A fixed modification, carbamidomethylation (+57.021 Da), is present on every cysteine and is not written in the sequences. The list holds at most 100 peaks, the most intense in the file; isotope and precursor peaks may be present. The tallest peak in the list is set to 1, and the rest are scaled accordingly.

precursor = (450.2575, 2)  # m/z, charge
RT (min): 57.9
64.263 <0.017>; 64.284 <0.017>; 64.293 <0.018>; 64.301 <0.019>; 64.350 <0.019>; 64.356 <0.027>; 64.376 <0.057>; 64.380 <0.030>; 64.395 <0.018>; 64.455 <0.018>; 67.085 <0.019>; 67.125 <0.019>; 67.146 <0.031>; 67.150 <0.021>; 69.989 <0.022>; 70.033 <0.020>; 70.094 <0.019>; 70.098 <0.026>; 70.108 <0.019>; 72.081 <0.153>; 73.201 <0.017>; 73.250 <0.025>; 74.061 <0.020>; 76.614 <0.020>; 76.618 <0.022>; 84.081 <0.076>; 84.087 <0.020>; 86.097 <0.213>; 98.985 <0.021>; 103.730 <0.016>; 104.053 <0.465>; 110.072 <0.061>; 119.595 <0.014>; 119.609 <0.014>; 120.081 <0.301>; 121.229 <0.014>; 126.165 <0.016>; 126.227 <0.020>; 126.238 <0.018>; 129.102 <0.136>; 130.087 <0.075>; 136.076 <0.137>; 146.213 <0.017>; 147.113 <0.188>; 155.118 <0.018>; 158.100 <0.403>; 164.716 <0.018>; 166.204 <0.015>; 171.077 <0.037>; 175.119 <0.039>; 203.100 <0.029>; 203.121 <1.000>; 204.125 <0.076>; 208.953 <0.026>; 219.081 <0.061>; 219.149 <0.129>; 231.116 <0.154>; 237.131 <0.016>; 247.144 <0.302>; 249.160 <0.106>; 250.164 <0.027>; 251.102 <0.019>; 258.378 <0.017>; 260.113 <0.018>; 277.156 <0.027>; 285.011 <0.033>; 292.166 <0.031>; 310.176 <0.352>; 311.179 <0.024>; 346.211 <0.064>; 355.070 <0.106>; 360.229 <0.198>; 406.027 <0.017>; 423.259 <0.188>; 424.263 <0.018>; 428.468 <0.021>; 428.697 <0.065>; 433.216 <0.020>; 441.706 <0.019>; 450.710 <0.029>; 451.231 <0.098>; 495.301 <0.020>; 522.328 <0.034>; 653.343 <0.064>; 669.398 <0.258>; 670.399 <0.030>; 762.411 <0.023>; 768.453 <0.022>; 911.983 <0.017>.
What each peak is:
y1 +K	147.113
y2 +Y	310.176
y3 +L	423.259
y4 +V	522.328
y5 +F	669.398
b2 +MV	231.116
y1-H2O	129.102
y1-NH3	130.087
y2-H2O	292.166
a2	203.121
VF-CO internal	219.149
VF internal	247.144
LY-CO internal	249.160
LY internal	277.156
VFV internal	346.211
FVL internal	360.229
imm(V)	72.081
imm(K-NH3)	84.081
imm(L/I)	86.097
imm(M)	104.053
imm(F)	120.081
imm(Y)	136.076
a2 iso1	204.125
LY-CO internal iso1	250.164
y2 iso1	311.179
y3 iso1	424.263
y5 iso1	670.399
Peptide call: MVFVLYK
Assignment confidence: high
Lower-ranked matches: -
Molecular formula: C45H70N8O9S
Calculated mass: 898.4986 Da
Precursor error: +2.0 ppm
Protein match: Large ribosomal subunit protein mL38 (mRpL38, Q9VY48)
Precursor neutral mass: 898.500 Da
Residues whose order the peaks leave open: M1-V2

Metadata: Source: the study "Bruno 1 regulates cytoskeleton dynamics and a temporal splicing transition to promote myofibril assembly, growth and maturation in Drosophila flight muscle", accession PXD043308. Sampled organism(s): Drosophila melanogaster. Sample conditions: material: flight muscle. The proteins underwent trypsin digestion. Fragmentation: HCD; instrument: Q Exactive HF.